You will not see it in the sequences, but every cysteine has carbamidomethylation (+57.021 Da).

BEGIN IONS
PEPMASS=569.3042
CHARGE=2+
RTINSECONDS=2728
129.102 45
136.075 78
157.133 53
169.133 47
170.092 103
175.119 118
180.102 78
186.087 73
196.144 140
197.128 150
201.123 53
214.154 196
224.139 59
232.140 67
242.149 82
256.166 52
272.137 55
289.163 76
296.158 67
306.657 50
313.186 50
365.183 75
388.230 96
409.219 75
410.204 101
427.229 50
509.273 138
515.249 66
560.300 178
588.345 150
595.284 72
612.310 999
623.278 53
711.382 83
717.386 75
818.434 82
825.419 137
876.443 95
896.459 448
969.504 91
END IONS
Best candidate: QIANVPGPEGR (high)
Modifications: none
Molecular formula: C48H80N16O16
Precursor error: +0.0 ppm
Explained intensity: 68%
Bond coverage: 6 of 10
From protein: Probable sugar transferase (Rv1516c, P71795)
Location: 266-276
Taxon: Mycobacterium tuberculosis
Order taken from the database: Q1-I2, P6-E9
Ions assigned: 612.31 is y6, 896.46 is y9, 214.15 is a2, 560.30 is precursor-H2O²⁺, 197.13 is int. VP, 509.27 is b5-NH3, 825.42 is y8, 175.12 is y1, 410.20 is b4-NH3, 711.38 is y7, 242.15 is b2, 409.22 is b4-H2O, 186.09 is int. AN, 595.28 is y6-NH3, 296.16 is b3-NH3, 232.14 is y2, 224.14 is b2-H2O, 306.66 is y6²⁺, 313.19 is b3, 427.23 is b4, 169.13 is int. VP-CO

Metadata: The sample material stems from Mycobacterium tuberculosis H37Rv. The study uses induction of the ribosome-stalling toxin VapC4 in Mycobacterium tuberculosis to find newly synthesized proteins and help annotate open reading frames. A vapC4 expression plasmid was induced (or not) with anhydrotetracycline in a parental strain and a vapBC4 deletion strain, and nascent proteins were labelled and enriched. Cultures induced with anhydrotetracycline 36 h, labelled with azidohomoalanine 12 h; newly synthesized proteins captured on alkyne click-chemistry resin, on-column trypsin digestion; label-free LC-MS/MS on Orbitrap Eclipse. Digestion of the proteins employed trypsin. Tandem mass spectra were obtained on Orbitrap Eclipse.